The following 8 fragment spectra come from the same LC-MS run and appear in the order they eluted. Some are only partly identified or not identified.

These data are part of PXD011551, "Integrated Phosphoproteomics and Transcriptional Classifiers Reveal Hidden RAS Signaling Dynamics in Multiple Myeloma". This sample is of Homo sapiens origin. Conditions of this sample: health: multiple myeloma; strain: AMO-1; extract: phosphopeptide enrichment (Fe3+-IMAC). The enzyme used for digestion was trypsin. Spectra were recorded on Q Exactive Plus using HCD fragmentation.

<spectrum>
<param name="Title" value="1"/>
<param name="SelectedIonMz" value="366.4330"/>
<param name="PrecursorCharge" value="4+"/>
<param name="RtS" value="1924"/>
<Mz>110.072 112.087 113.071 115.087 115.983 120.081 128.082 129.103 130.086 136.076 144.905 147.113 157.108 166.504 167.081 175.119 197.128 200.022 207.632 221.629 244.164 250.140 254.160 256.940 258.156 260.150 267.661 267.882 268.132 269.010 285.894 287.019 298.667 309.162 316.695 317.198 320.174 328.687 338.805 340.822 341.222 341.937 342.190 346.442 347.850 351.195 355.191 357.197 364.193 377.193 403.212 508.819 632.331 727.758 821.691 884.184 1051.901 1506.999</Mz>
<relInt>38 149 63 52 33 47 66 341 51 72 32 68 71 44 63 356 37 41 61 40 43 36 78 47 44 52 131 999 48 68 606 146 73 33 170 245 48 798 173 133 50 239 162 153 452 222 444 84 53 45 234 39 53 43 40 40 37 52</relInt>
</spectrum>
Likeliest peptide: RRETPS(ph)PRPMR [0.75] / RRET(ph)PSPRPMR [0.20]
The doubt is over which residue is modified.
Neutral mass: 1461.703 Da
Ion assignments under the best match:
ion	m/z
imm. R-NH3	112.087
b2^2	157.108
y1	175.119
b3^2	221.629
y5-NH3^2	320.174
y5^2	328.687
p-H3PO4^4	341.937
p-H3PO4^4 M+1	342.190
b6-H3PO4^2	355.191
y3	403.212

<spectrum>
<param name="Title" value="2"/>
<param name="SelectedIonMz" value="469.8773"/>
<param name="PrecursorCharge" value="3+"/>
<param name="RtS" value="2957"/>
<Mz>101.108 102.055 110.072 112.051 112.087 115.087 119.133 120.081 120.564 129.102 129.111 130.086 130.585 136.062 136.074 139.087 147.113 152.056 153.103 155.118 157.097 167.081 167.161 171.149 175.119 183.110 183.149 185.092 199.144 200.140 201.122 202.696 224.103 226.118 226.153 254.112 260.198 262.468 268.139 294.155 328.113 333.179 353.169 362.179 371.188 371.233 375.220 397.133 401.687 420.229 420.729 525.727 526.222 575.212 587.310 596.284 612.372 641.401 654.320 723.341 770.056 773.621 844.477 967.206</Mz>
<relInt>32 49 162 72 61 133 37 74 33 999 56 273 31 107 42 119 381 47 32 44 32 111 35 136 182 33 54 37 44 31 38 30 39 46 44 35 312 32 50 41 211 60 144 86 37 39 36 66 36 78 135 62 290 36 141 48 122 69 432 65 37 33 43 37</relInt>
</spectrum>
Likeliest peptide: (pyro)-QREEKS(ph)PDDLK [0.99]
Molecular formula: C55H91N16O25P; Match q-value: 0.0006; Neutral mass: 1406.610 Da
Ion assignments:
ion	m/z
imm. K	101.108
imm. E	102.055
imm. R-NH3	112.087
y1-H2O	129.102
y1-NH3	130.086
y1	147.113
y2	260.198
b2	268.139
y5^2	294.155
int(PDD)	328.113
b6-H3PO4^2	362.179
y3	375.220
b9-H3PO4^2	525.727
b4	526.222
y5	587.310
b5	654.320
b6-H3PO4	723.341

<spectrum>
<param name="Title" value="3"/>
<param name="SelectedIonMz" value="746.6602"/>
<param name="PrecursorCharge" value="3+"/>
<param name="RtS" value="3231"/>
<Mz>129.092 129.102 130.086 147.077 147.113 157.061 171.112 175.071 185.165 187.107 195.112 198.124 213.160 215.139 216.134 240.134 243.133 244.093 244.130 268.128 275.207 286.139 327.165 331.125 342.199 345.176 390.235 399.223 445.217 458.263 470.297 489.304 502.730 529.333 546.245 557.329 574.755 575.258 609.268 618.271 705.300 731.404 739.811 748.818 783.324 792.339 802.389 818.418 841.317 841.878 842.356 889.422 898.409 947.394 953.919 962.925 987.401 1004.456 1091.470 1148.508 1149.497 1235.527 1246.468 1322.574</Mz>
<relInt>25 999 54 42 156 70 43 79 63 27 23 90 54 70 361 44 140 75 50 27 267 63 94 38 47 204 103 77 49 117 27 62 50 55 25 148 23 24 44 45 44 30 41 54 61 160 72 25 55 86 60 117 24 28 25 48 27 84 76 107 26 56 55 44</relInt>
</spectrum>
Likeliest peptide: SKELVSSSSSGSDSDS(ph)EVDKK [0.60] / SKELVSSSSSGSDS(ph)DSEVDKK [0.40]
The doubt is over which residue is modified.
Neutral mass: 2236.959 Da
Ion assignments under the best match:
ion	m/z
y1-H2O	129.102
y1-NH3	130.086
int(SS-CO)	147.077
y1	147.113
int(SS-H2O)	157.061
int(SS)	175.071
int(LV-CO)	185.165
y3-NH3^2	187.107
b2-H2O	198.124
int(LV)	213.160
int(EL-CO)	215.139
b2	216.134
int(EL)	243.133
int(DK)	244.130
y2	275.207
b3-H2O	327.165
int(ELV)	342.199
b3	345.176
y3	390.235
y8-H3PO4^2	445.217
b4	458.263
int(KELV)	470.297
y4	489.304
y9-H3PO4^2	502.730
a5	529.333
y10-H3PO4^2	546.245
b5	557.329
y11-H3PO4^2	574.755
y11-H3PO4^2 M+1	575.258
y12-H3PO4^2	618.271
y14-H3PO4^2	705.300
b7	731.404
y15-H3PO4^2	748.818
y16-H3PO4^2	792.339
y7-H3PO4	802.389
b8	818.418
y16^2	841.317
y17-H3PO4^2	841.878
y8-H3PO4	889.422
y18-H3PO4^2	898.409
y18^2	947.394
y19-H3PO4^2	962.925
y8	987.401
y9-H3PO4	1004.456
y10-H3PO4	1091.470
y11-H3PO4	1148.508
y12-H3PO4	1235.527
y11	1246.468
y13-H3PO4	1322.574

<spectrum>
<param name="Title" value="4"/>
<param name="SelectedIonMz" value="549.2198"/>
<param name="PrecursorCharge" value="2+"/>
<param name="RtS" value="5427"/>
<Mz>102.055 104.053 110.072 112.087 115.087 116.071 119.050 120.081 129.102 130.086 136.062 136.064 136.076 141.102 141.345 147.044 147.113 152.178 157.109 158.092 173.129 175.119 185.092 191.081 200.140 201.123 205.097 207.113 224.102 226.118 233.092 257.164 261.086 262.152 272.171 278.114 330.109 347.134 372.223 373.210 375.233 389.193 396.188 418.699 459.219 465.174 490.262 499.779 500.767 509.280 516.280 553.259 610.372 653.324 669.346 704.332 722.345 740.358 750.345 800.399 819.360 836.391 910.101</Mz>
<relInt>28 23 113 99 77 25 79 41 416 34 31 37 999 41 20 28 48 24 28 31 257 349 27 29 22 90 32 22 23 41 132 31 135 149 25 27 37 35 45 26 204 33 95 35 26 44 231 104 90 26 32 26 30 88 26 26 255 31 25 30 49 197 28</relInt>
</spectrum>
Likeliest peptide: YNS(ph)YDISR [0.99]
Molecular formula: C44H65N12O19P; Neutral mass: 1096.425 Da
Ion assignments:
ion	m/z
imm. R-NH3	112.087
imm. Y	136.076
y1-H2O	157.109
y1-NH3	158.092
int(IS-CO)	173.129
y1	175.119
int(IS)	201.123
b2-NH3	261.086
y2	262.152
b2	278.114
b3-H3PO4	347.134
y3	375.233
y7-H3PO4^2	418.699
y4	490.262
y5	653.324
y6-H3PO4	722.345
y7-H3PO4	836.391

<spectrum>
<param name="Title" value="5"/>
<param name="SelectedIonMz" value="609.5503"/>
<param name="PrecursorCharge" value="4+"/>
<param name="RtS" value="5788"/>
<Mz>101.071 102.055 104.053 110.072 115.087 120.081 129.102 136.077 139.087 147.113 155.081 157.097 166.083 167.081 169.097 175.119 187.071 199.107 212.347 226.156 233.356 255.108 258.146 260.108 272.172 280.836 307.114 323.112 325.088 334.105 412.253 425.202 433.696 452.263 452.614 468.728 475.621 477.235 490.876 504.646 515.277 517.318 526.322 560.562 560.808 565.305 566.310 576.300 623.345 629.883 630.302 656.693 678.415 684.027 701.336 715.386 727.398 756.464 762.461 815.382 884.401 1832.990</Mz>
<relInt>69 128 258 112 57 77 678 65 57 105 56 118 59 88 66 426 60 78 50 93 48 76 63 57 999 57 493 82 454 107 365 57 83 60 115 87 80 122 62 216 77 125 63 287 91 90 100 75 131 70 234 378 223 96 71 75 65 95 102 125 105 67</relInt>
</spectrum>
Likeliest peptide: RVGMADANS(ph)PPKPLSKPRT(ph)PR [0.75] / RVGMADANS(ph)PPKPLS(ph)KPRTPR [0.25]
The doubt is over which residue is modified.
Neutral mass: 2434.172 Da
Ion assignments under the best match:
ion	m/z
imm. M	104.053
y1	175.119
b5^2	258.146
int(GMA)	260.108
y2	272.172
y7-H3PO4^2	412.253
b5	515.277
y9-H3PO4^2	517.318
y9^2	566.310
y11-H3PO4^2	629.883
b6	630.302
y12-H3PO4^2	678.415
b7	701.336
y12^2	727.398
b8	815.382
b9-H3PO4	884.401

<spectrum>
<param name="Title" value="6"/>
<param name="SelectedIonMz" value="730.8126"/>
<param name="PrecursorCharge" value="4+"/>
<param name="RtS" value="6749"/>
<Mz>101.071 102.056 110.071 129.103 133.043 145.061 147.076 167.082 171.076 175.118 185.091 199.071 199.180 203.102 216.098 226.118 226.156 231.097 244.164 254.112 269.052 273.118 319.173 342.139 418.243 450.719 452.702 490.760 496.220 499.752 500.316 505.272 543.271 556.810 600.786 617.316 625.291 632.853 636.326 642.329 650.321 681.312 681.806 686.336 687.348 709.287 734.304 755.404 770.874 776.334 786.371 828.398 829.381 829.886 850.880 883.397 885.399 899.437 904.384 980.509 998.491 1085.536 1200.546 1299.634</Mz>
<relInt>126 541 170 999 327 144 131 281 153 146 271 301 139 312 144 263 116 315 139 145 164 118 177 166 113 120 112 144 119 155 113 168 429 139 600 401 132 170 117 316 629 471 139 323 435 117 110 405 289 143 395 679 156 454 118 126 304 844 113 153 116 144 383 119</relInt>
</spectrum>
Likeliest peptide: TS(ph)PADHGGSVGSESGGSAVDSVAGEHSVSGR [0.80] / TSPADHGGS(ph)VGSESGGSAVDSVAGEHSVSGR [0.05] / other [0.15]
The doubt is over which residue is modified.
Neutral mass: 2919.221 Da
Ion assignments under the best match:
ion	m/z
imm. E	102.056
imm. H	110.071
int(GS)	145.061
b2-H3PO4	171.076
y1	175.118
int(GSA)	216.098
b2	269.052
int(GGSA)	273.118
y3	319.173
y4	418.243
y10^2	499.752
y5	505.272
y11^2	543.271
y12^2	600.786
y6	642.329
y13^2	650.321
y17^2	786.371
y8	828.398
y18^2	829.886
y19-H2O^2	885.399
y9	899.437
y10-H2O	980.509
y10	998.491
y11	1085.536
y12	1200.546
y13	1299.634

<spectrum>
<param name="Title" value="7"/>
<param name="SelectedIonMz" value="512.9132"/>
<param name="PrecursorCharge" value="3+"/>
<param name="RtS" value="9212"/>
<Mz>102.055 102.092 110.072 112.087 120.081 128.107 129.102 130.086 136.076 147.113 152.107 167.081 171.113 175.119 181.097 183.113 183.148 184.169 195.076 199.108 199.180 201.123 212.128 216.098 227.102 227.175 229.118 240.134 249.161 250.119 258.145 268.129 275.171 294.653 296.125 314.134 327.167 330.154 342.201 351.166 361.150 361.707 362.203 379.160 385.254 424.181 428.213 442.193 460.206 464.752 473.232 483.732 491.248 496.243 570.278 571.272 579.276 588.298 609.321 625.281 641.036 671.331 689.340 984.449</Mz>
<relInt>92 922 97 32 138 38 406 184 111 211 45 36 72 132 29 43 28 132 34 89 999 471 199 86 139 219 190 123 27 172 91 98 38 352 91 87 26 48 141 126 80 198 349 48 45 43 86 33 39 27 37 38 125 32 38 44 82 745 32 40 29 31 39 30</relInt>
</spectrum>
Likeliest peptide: LIDLES(ph)PTPESQK [0.99]
Molecular formula: C63H106N15O27P; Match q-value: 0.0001; Neutral mass: 1535.718 Da
Ion assignments:
ion	m/z
imm. E	102.055
y1-H2O	129.102
y1-NH3	130.086
y1	147.113
int(PT-CO)	171.113
int(PT-H2O)	181.097
int(PT)	199.108
a2	199.180
int(ID-CO)	201.123
int(SQ)	216.098
int(PE)	227.102
b2	227.175
int(ID)	229.118
y2-NH3	258.145
y2	275.171
y5^2	294.653
int(PES-H2O)	296.125
int(PES)	314.134
b3	342.201
y3	362.203
y8-H3PO4^2	428.213
int(PESQ)	442.193
y4-H2O	473.232
y4	491.248
y5-NH3	571.272
y5	588.298
y6-H2O	671.331
y6	689.340

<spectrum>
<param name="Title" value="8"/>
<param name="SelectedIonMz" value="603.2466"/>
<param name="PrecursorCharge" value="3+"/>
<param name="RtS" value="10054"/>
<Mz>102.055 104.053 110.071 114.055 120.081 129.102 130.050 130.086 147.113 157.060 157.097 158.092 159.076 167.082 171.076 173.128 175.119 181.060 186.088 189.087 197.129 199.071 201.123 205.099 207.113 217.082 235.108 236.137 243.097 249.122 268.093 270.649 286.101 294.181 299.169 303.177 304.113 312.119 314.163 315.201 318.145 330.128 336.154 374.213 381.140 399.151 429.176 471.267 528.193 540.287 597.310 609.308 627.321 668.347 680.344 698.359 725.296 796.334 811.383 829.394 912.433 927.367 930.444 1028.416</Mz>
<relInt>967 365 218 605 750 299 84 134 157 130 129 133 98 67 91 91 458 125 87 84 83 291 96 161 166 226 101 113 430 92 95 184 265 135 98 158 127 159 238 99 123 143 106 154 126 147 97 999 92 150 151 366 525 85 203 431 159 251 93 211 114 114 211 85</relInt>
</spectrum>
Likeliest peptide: (ac)-AESSESFTMASS(ph)PAQR [0.99]
Molecular formula: C70H111N20O32PS; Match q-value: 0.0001; Neutral mass: 1806.718 Da
Ion assignments:
ion	m/z
imm. E	102.055
imm. M	104.053
b1	114.055
imm. F	120.081
y1-NH3	158.092
int(AS)	159.076
y1	175.119
int(ES-CO)	189.087
int(ES-H2O)	199.071
int(SF-CO)	207.113
int(ES)	217.082
int(SF)	235.108
y4^2	236.137
b2	243.097
int(FT)	249.122
y5-H3PO4^2	270.649
int(ESS-H2O)	286.101
y2	303.177
int(ESS)	304.113
b3-H2O	312.119
y6-H3PO4^2	314.163
int(SFT-H2O)	318.145
b3	330.128
int(SFT)	336.154
y3	374.213
b4-H2O	399.151
y4	471.267
b5-H2O	528.193
y5-H3PO4	540.287
y6-H3PO4	627.321
y7-H3PO4	698.359
y6	725.296
y7	796.334
y8-H3PO4	829.394
y8	927.367
y9-H3PO4	930.444
y9	1028.416